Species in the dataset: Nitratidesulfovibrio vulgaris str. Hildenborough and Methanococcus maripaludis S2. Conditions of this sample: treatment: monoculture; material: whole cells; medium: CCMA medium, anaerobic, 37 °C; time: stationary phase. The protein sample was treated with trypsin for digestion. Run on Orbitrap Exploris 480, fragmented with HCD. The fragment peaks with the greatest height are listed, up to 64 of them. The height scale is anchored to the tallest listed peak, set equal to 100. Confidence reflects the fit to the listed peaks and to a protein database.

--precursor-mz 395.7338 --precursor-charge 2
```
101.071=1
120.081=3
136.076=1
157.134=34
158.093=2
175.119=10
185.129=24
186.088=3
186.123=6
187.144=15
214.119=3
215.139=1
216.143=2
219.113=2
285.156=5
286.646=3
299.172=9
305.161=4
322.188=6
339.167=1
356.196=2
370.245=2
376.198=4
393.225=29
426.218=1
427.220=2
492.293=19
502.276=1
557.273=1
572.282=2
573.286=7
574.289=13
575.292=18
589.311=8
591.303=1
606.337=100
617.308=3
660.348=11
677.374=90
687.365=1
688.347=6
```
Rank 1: IANVAFR, probability 99%
Chemical formula: C36H59N11O9
Theoretical neutral mass: 789.4497 Da
Precursor error: +4.2 ppm
Matched intensity: 82%
Backbone bonds with an ion: 6 of 6
From protein: Diaminopimelate decarboxylase (lysA, Q6LXZ3)
Observed mass: 789.453 Da
Ions assigned:
* 175.119 = y1
* 322.188 = y2
* 393.225 = y3
* 492.293 = y4
* 606.337 = y5
* 677.374 = y6
* 185.129 = b2
* 299.172 = b3
* 158.093 = y1-NH3
* 305.161 = y2-NH3
* 376.198 = y3-NH3
* 589.311 = y5-NH3
* 660.348 = y6-NH3
* 157.134 = a2
* 186.088 = internal-AN
* 186.123 = internal-NV-CO
* 214.119 = internal-NV
* 219.113 = internal-AF
* 285.156 = internal-ANV
* 356.196 = internal-ANVA
* 120.081 = imm. F